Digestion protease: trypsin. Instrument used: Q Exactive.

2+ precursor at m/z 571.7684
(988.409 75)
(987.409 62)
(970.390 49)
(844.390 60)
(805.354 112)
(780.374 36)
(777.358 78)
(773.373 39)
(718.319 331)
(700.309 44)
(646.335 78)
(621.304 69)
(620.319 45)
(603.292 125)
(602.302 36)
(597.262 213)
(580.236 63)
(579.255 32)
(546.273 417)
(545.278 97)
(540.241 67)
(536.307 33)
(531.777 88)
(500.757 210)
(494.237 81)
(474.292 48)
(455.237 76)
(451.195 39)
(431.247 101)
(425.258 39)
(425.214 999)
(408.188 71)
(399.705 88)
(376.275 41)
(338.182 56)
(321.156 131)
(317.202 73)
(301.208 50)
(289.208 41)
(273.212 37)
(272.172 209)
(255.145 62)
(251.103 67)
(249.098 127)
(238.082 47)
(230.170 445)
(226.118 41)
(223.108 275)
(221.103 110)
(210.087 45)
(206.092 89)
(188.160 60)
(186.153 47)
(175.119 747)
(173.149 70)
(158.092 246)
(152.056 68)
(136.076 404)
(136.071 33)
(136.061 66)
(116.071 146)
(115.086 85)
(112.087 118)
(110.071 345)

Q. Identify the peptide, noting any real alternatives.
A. (+229.16)-SNDGN(+0.98)SYR
Certainty: almost certain

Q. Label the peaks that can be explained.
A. 112.09 [imm. R-NH3] | 136.08 [imm. Y] | 158.09 [y1-NH3] | 175.12 [y1] | 223.11 [internal-SY-CO] | 230.17 [intact tag] | 251.10 [internal-SY] | 289.21 [a1] | 317.20 [b1] | 321.16 [y2-NH3] | 338.18 [y2] | 408.19 [y3-NH3] | 425.21 [y3] | 431.25 [b2] | 540.24 [y4] | 546.27 [b3] | 579.26 [y5-H2O] | 580.24 [y5-NH3] | 597.26 [y5] | 603.29 [b4] | 700.31 [b5-H2O] | 718.32 [b5] | 777.36 [a6] | 805.35 [b6]

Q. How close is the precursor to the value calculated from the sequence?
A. Expected m/z 571.7674; deviation +1.7 ppm.